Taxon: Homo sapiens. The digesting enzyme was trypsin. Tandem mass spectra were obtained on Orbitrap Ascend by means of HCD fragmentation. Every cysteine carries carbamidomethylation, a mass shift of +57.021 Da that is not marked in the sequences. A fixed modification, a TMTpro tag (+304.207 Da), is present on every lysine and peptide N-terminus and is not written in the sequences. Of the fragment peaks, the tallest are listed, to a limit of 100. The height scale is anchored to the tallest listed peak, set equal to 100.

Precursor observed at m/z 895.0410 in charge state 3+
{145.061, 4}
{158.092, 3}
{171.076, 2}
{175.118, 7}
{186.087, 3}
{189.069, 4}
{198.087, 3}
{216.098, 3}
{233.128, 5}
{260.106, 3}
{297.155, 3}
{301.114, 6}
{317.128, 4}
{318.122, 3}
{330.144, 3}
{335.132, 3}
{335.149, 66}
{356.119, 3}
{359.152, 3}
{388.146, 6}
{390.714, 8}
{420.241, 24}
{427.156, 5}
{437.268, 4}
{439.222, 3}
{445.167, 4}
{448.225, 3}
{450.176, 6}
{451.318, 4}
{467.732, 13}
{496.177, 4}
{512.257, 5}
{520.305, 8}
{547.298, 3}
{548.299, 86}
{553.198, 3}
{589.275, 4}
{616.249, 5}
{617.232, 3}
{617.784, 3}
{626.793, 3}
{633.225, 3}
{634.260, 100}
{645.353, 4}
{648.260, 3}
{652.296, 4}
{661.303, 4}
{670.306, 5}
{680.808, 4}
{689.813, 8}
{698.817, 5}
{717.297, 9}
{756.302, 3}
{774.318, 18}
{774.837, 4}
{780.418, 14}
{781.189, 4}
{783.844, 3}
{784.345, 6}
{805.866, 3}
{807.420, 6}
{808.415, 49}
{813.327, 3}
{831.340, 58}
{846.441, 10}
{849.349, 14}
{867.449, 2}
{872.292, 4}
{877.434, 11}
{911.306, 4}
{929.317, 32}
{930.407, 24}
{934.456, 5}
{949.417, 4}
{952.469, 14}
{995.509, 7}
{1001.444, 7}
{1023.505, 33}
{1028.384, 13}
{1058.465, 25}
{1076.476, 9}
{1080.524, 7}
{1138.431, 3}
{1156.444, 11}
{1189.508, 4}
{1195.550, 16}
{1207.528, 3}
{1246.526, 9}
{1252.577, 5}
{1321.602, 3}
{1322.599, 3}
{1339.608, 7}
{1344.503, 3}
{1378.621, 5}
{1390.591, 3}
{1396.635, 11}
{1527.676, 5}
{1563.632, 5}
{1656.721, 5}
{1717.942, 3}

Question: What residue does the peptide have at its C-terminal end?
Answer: It is arginine (R).

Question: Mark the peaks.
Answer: 175.118 y1 +R | 335.149 y2 +C | 450.176 y3 +D | 634.260 y5 +PS | 872.292 y7 +GT[Phospho] | 929.317 y8 +G | 1028.384 y9 +V | 1156.444 y11 +GA | 1344.503 y13 +GM | 420.241 b1 +D | 548.299 b2 +Q | 645.353 b3 +P | 808.415 b4 +Y | 952.469 b6 +SG | 1023.505 b7 +A | 1080.524 b8 +G | 1195.550 b9 +D | 1252.577 b10 +G | 1339.608 b11 +S | 1396.635 b12 +G | 1527.676 b13 +M | 158.092 y1-NH3 | 318.122 y2-NH3 | 260.106 y4-H2O^2+ | 616.249 y5-H2O | 617.232 y5-NH3 | 717.297 y6-H3PO4 | 359.152 y6-H3PO4^2+ | 774.318 y7-H3PO4 | 831.340 y8-H3PO4 | 911.306 y8-H2O | 930.407 y9-H3PO4 | 1001.444 y10-H3PO4 | 1058.465 y11-H3PO4 | 1138.431 y11-H2O | 1189.508 y12-H3PO4 | 1246.526 y13-H3PO4 | 1390.591 y15-H3PO4 | 877.434 b5-H2O | 934.456 b6-H2O | 1321.602 b11-H2O | 1378.621 b12-H2O | 520.305 a2 | 780.418 a4 | 995.509 a7 | 145.061 SG internal | 186.087 GAG internal | 189.069 GM internal | 198.087 SGA-H2O internal | 216.098 SGA internal | 301.114 GAGD internal | 317.128 GMGA internal | 1322.599 b11-H2O M+1

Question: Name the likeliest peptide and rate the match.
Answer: DQPYSGAGDGSGMGAVGGT[Phospho]PSDCR (99%)

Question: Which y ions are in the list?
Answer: y1, y2, y3, y5, y7, y8, y9, y11 and y13.